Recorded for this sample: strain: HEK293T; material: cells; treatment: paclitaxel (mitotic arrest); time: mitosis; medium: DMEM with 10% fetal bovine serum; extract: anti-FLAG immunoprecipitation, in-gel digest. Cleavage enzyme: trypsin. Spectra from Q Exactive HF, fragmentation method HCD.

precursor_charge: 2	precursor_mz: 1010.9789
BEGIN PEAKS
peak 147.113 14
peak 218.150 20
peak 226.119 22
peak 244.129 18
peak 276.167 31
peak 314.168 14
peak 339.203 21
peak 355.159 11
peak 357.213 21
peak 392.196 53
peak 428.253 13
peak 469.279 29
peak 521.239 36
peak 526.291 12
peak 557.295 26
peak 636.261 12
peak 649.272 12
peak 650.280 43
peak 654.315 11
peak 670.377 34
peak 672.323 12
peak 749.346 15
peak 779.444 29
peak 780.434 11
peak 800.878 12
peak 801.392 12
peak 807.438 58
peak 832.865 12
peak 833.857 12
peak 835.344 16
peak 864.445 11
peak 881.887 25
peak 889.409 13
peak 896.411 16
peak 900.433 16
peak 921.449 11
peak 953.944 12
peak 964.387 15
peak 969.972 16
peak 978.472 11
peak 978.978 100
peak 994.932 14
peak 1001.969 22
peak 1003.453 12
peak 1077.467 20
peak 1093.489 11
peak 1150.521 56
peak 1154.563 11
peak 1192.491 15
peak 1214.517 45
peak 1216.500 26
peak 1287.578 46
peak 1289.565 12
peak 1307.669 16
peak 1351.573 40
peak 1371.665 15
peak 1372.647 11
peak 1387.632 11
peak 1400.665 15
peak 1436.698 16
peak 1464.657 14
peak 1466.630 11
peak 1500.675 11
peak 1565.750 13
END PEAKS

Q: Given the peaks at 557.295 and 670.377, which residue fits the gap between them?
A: A difference of 113.082 is observed; it matches leucine or isoleucine (L/I), residue mass 113.084.

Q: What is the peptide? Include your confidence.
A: DKLAELHGNM[+15.9949]FVEEC[+71.0371]AK (90%)

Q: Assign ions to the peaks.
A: prec-CH4SO^2 (978.978), b7 (807.438), y10-CH4SO (1150.521), y3 (392.196), y11-CH4SO (1287.578), y10 (1214.517), y5 (650.280), y11 (1351.573), y4 (521.239), b6 (670.377), a7 (779.444), b5 (557.295), prec-H2O^2 (1001.969), b2-H2O (226.119), b3-H2O (339.203), b3 (357.213), y2 (218.150), b2 (244.129), b12-CH4SO (1307.669), y7 (896.411), y12-CH4SO (1400.665), b12 (1371.665), y6 (749.346), y12 (1464.657), int. LAE (314.168), y1 (147.113), b4 (428.253), y15^2 (889.409), b14-CH4SO (1565.750), y14-CH4SO^2 (800.878), y14^2 (832.865), b8 (864.445)

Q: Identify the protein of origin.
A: NAD-dependent protein deacylase sirtuin-6 (SIRT6, Q8N6T7), residues 127 to 143.

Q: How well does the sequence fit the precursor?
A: The calculated m/z is 1010.9770, so the error is +1.9 ppm.

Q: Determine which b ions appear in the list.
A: b2, b3, b4, b5, b6, b7, b8 and b12.